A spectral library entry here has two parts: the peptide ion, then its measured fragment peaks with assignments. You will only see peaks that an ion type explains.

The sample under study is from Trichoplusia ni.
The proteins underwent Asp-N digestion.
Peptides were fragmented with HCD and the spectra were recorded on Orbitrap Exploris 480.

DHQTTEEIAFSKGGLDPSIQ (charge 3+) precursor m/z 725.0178
120.081 / 10 immonium F
130.050 / 44 y1-17
147.077 / 100 y1
167.082 / 3 int. PS-18
185.092 / 5 int. PS
201.124 / 8 int. SI
216.135 / 5 int. SK
225.098 / 3 a2
253.093 / 43 b2
260.161 / 13 y2
381.151 / 16 b3
444.245 / 8 y4
482.201 / 6 b4
565.242 / 4 b5-18
655.334 / 4 y6-17
694.281 / 4 b6-18
712.291 / 6 b6
841.333 / 28 b7
865.408 / 11 b16^2+
948.446 / 8 b18-18^2+
954.420 / 15 b8
1025.458 / 11 b9
1172.533 / 4 b10
1173.528 / 6 b10 isotope
1259.558 / 5 b11
Posterior probability: 99%

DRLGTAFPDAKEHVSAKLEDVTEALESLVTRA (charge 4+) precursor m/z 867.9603
120.081 / 43 immonium F
187.108 / 24 int. VS
201.124 / 19 int. VT
213.087 / 42 int. PD
347.205 / 21 y3
446.273 / 22 y4
559.357 / 20 y5
614.328 / 18 b6
646.392 / 76 y6
727.708 / 27 b20^3+
728.038 / 39 b20^3+ isotope
760.727 / 22 b21^3+
761.398 / 54 b7
769.398 / 20 b14^2+
769.899 / 23 b14^2+ isotope
775.433 / 100 y7
794.413 / 16 b22^3+
837.428 / 24 b23^3+
861.103 / 25 b24^3+
888.519 / 60 y8
898.797 / 17 b25^3+
912.476 / 14 b17^2+
959.557 / 63 y9
973.467 / 35 b9
1044.521 / 23 b10
1088.596 / 43 y10
1140.593 / 22 b21^2+
1189.645 / 52 y11
Posterior probability: 90%